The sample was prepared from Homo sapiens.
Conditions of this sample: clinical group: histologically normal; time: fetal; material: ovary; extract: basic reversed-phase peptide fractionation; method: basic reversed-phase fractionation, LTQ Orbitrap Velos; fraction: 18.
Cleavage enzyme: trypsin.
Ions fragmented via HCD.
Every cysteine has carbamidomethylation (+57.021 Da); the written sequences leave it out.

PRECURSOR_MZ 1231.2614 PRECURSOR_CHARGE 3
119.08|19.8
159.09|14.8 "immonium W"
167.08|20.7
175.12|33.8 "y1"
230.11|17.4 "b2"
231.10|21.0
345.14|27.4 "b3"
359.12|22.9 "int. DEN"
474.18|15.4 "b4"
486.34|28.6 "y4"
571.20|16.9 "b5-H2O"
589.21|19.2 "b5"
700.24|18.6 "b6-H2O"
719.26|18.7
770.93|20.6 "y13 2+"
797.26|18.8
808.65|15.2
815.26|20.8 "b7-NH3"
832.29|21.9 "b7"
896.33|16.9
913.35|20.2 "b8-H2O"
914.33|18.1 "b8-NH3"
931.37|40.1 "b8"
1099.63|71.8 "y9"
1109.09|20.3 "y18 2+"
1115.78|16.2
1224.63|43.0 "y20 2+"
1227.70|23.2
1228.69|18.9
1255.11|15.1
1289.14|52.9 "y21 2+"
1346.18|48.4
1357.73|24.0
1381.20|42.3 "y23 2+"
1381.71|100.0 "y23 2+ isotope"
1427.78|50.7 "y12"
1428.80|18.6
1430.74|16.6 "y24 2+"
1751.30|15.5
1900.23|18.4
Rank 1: TQDQ(+0.98)DENVALEACEFWLTLAEQPICKDVLVR
Match probability: 95%
PTMs: deamidation on Q4 | Chemical formula: C160H251N41O55S2 | Calculated monoisotopic mass: 3690.7546 Da | Precursor error: +2.1 ppm | Bond coverage: 14 of 30 | Organism: Homo sapiens | Precursor neutral mass: 3690.762 Da